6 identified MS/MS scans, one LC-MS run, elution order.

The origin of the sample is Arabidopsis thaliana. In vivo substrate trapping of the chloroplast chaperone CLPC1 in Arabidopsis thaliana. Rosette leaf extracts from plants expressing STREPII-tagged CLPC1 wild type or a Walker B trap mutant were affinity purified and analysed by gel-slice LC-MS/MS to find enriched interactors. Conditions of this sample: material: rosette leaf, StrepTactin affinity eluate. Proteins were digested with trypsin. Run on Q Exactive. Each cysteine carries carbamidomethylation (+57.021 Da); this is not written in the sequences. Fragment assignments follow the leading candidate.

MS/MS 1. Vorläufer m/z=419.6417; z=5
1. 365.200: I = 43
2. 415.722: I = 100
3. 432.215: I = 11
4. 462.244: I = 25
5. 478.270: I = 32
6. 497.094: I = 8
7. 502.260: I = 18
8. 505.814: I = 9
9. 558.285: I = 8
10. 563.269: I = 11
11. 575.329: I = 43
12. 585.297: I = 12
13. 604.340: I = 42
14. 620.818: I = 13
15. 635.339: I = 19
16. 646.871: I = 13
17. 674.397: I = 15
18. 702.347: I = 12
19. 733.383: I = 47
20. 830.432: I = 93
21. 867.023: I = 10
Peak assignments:
y5+	604.340
y6+	733.383
y7+	830.432
y7++	415.722
y11++	646.871
b4+	478.270
internal-IPNH	462.244
internal-PNHIL	575.329
internal-PNHILV	674.397
Candidate: QHVIIPNHILVPEAERTK, 90%
Calculated mass: 2093.1746 Da
Precursor mass error: -1.2 ppm

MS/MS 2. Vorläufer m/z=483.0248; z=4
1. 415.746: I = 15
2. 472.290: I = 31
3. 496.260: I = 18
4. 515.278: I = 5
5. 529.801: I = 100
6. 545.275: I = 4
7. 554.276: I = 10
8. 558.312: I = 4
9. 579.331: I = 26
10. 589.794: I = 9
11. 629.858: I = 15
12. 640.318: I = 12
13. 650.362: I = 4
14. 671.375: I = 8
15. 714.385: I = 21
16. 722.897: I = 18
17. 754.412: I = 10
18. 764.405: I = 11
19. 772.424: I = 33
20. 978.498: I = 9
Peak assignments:
y7++	415.746
y8++	472.290
y9++	529.801
y10++	579.331
y11++	629.858
y13++	722.897
y14+++	515.278
b7+	671.375
b8+	772.424
y6-NH3+	714.385
b8-H2O+	754.412
Candidate: GTVKVGETVDLVGLRETR, 90%
Calculated mass: 1928.0691 Da
Precursor mass error: +0.5 ppm

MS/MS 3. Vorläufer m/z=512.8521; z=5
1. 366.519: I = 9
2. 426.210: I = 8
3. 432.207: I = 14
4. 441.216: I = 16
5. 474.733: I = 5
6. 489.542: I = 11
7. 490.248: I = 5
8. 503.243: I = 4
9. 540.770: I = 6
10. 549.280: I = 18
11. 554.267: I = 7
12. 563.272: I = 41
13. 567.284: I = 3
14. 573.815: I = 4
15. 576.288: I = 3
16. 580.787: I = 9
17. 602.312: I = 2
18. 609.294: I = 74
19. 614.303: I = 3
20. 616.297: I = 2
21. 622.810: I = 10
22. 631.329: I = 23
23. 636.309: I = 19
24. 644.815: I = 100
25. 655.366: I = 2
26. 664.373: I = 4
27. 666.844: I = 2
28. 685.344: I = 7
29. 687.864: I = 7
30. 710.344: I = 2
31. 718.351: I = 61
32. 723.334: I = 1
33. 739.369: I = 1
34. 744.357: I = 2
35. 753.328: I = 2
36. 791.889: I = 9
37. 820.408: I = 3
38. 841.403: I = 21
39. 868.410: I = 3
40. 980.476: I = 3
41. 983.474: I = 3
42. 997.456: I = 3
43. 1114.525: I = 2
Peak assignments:
y4+	616.297
y5+	744.357
y6+	841.403
y8++	580.787
y9++	609.294
y10++	644.815
y11++	718.351
y12++	791.889
b8++	441.216
b10++	563.272
y7-NH3+	980.476
y10-NH3++	636.309
b8-H2O++	432.207
b10-H2O++	554.267
Candidate: KEEGGRHSPFFAGYRPQFYMR, 90%
Calculated mass: 2559.2230 Da
Precursor mass error: +0.4 ppm

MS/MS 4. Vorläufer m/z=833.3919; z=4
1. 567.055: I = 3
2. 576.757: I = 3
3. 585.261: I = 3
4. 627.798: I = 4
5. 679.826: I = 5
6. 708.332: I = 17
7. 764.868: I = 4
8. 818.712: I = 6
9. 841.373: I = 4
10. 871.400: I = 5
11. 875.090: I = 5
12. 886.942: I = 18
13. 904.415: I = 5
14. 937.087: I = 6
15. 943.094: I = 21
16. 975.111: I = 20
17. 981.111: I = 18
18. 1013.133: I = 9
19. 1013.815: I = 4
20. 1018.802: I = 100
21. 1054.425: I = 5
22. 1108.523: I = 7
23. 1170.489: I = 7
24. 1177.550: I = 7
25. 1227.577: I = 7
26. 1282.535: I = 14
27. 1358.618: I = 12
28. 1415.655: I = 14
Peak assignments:
y8+	904.415
y12++	679.826
y13+	1415.655
y13++	708.332
y14++	764.868
y16++	886.942
y20++	1108.523
y22++	1227.577
y22+++	818.712
y26+++	981.111
y27+++	1018.802
b11+	1358.618
Candidate: YIIDGEWTHNEAEPFIGPNKDGHTNNYAK, 90%
Calculated mass: 3329.5378 Da
Precursor mass error: +0.2 ppm

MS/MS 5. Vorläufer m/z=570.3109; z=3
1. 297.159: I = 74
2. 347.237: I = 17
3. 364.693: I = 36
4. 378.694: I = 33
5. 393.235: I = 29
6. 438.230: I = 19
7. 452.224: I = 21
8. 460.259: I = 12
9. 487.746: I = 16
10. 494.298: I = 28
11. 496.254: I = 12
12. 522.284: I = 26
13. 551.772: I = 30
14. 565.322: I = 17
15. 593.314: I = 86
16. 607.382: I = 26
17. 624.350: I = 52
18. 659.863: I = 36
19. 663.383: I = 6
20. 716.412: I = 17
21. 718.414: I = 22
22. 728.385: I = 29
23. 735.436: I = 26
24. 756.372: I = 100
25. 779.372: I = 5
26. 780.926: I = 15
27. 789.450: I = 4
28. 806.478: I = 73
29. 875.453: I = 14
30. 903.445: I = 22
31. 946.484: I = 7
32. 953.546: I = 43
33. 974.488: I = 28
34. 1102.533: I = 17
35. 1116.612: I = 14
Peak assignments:
y4+	494.298
y5+	607.382
y6+	735.436
y7+	806.478
y8+	953.546
y9+	1116.612
b3+	393.235
b4+	522.284
b5+	593.314
b5++	297.159
b6+	756.372
b6++	378.694
b7+	903.445
b7++	452.224
b8+	974.488
b8++	487.746
b9+	1102.533
b9++	551.772
y6-NH3+	718.414
y7-NH3+	789.450
a5+	565.322
a6+	728.385
a7+	875.453
a8+	946.484
internal-FAQL	460.259
Candidate: RVHEAYFAQLFLSK, 99%
Calculated mass: 1707.9097 Da
Precursor mass error: +0.7 ppm

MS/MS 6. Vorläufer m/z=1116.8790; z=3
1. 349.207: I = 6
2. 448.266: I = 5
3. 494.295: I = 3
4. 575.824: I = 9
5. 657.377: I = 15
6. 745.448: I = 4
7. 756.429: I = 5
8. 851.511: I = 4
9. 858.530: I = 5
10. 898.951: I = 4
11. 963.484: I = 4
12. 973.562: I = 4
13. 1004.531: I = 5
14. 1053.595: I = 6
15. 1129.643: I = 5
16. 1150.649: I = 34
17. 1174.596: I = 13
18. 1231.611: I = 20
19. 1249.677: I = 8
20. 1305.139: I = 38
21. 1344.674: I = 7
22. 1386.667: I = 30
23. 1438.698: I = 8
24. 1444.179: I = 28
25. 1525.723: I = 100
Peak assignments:
y3+	349.207
y7+	745.448
y8+	858.530
y9+	973.562
y11+	1249.677
y21++	1231.611
y22++	1305.139
y23++	1386.667
y24++	1444.179
y25++	1525.723
Candidate: NAIYDYFDSNYSNKFEKFEDLSPIVTTK, 90%
Calculated mass: 3347.5874 Da
Precursor mass error: +8.3 ppm